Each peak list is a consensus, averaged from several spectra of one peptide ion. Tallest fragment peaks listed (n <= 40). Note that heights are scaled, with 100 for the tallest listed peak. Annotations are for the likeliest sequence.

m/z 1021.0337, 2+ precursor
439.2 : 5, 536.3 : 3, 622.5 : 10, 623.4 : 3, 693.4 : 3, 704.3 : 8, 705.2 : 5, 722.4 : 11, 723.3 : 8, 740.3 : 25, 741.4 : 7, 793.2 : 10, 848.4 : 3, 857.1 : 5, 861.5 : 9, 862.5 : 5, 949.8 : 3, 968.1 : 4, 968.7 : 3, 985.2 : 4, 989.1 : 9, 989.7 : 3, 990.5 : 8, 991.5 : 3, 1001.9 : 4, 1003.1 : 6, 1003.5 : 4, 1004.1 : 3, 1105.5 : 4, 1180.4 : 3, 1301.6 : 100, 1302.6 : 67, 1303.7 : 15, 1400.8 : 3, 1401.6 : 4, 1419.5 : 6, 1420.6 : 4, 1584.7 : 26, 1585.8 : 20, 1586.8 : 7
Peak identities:
b4-H2O	439.2
b5-H2O	536.3
y6	622.5
y6 isotope	623.4
y7	693.4
b7-H2O	722.4
b7	740.3
b7 isotope	741.4
y16++	793.2
y17++	857.1
y9	861.5
y9 isotope	862.5
y10	990.5
y10 isotope	991.5
y11	1105.5
b11	1180.4
y13	1301.6
y13 isotope	1302.6
y14	1400.8
b14-H2O	1401.6
b14	1419.5
b14 isotope	1420.6
y16	1584.7
y16 isotope	1585.8
First choice: EAQQPSVPVDEPAAPAPLPK
Confidence: 0.90
Next best: nothing close
PTMs: none
Calculated mass: 2040.0528 Da
Bond coverage: 9 of 19

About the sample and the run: The sample originates from Rattus norvegicus. Fragment ions were generated by CID. Low-resolution MS/MS; allow 0.5 m/z on fragment masses.